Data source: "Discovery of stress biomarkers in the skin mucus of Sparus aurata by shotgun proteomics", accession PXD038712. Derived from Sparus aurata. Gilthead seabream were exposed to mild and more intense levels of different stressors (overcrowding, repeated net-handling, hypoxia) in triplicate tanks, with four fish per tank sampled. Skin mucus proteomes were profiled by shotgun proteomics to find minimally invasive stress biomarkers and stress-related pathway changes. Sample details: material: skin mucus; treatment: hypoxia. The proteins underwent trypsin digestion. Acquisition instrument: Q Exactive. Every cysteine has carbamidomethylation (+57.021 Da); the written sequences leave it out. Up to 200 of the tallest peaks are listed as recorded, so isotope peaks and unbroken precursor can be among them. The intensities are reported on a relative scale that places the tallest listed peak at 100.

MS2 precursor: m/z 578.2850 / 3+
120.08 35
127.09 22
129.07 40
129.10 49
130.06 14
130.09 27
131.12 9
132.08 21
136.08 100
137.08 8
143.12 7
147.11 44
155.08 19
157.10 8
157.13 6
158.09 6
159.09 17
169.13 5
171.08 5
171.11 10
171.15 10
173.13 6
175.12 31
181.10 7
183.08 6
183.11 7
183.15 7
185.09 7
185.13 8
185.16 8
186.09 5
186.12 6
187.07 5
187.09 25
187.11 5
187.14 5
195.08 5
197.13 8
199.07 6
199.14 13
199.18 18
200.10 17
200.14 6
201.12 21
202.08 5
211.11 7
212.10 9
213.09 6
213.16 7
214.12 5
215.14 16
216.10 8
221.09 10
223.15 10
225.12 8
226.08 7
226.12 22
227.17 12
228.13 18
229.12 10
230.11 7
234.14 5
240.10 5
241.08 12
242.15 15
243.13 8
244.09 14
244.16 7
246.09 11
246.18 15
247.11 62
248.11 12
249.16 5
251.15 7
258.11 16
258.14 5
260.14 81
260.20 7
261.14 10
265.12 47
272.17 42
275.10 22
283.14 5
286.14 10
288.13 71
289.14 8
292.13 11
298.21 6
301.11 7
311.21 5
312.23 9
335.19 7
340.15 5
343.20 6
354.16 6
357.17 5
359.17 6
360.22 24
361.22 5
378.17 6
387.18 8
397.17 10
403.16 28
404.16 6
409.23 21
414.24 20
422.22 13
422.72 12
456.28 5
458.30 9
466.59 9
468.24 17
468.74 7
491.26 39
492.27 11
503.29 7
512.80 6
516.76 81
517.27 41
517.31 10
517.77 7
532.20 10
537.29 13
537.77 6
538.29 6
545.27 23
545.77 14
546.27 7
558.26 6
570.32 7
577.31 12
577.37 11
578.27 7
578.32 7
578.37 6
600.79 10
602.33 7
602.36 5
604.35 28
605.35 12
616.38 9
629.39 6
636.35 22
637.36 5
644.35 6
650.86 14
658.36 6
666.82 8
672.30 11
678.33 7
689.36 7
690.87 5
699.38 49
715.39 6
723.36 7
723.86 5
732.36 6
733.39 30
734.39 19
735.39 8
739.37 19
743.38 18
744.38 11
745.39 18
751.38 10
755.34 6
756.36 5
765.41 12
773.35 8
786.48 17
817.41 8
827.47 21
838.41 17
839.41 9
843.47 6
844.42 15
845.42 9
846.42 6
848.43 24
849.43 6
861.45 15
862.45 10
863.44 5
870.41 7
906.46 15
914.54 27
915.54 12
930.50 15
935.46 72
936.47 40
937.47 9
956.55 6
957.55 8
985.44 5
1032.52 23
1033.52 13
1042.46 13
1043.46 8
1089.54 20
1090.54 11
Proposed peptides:
1. TWLNEGPPSDVQHPR (near certain, 99%)
Modifications: none; Molecular formula: C76H113N23O24; Calculated mass: 1731.8329 Da; Precursor error: +0.2 ppm; Intensity explained: 28%; Cleavages seen: 12 of 14; Organism: Sparus aurata; Residues whose order the peaks leave open: T1-W2, N4-E5
Annotation: 158.09 y1-17, 159.09 immonium W, 175.12 y1, 260.14 a2, 261.14 a2 iso1, 272.17 y2, 288.13 b2, 289.14 b2 iso1, 301.11 NEG internal, 357.17 LNE internal, 397.17 PPSD internal, 409.23 y3, 468.24 y8(2+), 468.74 y8(2+) iso1, 516.76 y9(2+), 517.27 y9(2+) iso1, 517.77 y9(2+) iso2, 537.29 y4, 538.29 y4 iso1, 545.27 y10(2+), 545.77 y10(2+) iso1, 546.27 y10(2+) iso2, 600.79 y11-18(2+), 636.35 y5, 637.36 y5 iso1, 666.82 y12(2+), 723.36 y13(2+), 723.86 y13(2+) iso1, 751.38 y6, 838.41 y7, 839.41 y7 iso1, 935.46 y8, 936.47 y8 iso1, 937.47 y8 iso2, 1032.52 y9, 1033.52 y9 iso1, 1089.54 y10, 1090.54 y10 iso1